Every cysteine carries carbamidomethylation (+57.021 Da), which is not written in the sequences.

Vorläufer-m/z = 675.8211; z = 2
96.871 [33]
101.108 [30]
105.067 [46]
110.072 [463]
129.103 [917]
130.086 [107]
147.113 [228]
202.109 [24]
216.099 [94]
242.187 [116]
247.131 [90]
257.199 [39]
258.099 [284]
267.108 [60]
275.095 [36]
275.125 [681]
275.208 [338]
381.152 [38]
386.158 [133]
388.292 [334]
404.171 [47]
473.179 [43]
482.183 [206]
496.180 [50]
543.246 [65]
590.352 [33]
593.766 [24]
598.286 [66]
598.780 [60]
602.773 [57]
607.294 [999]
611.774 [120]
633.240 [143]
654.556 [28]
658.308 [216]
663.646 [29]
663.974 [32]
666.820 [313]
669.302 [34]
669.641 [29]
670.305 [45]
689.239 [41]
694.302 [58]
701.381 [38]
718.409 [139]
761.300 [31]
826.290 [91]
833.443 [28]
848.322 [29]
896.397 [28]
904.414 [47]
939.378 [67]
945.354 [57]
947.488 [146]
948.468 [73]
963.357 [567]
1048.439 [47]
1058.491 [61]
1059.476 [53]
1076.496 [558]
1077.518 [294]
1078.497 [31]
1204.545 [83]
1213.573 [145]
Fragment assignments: 101.108 [imm. K], 110.072 [imm. H], 129.103 [y1-H2O+], 130.086 [y1-NH3+], 147.113 [y1+], 216.099 [int QS], 242.187 [int IK], 247.131 [a2+], 257.199 [y2-H2O+], 267.108 [int HE], 275.125 [b2+], 275.208 [y2+], 381.152 [b6++], 386.158 [b3-H2O+], 388.292 [y3+], 404.171 [b3+], 473.179 [b8-H2O++], 482.183 [b8++], 496.180 [int HEND], 590.352 [y5+], 593.766 [b10-H2O++], 598.286 [y10-H2O++], 598.780 [y10-NH3++], 602.773 [b10++], 607.294 [y10++], 633.240 [b5+], 666.820 [precursor-H2O++], 701.381 [y6-NH3+], 718.409 [y6+], 761.300 [b6+], 833.443 [y7+], 848.322 [b7+], 945.354 [b8-H2O+], 947.488 [y8+], 963.357 [b8+], 1204.545 [b10+], 1213.573 [y10+]
Proposed peptide: HHENDQSDIKK [high]
PTMs: none; Calculated mass: 1349.6324 Da; Matched intensity: 74%; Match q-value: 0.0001; From protein: RNA polymerase-associated protein RTF1 (RTF1, P53064); Residues: 440-450; Taxon: Saccharomyces cerevisiae

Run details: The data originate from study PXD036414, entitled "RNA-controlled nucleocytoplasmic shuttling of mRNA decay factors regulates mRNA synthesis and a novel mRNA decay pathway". The sample is from Saccharomyces cerevisiae. Sample details: treatment: anti-FLAG pull-down (bait Xrn1-FLAG); extract: SDS-PAGE in-gel tryptic digest. Enzymatic digestion was performed using trypsin. Which instrument and fragmentation? Q Exactive and HCD.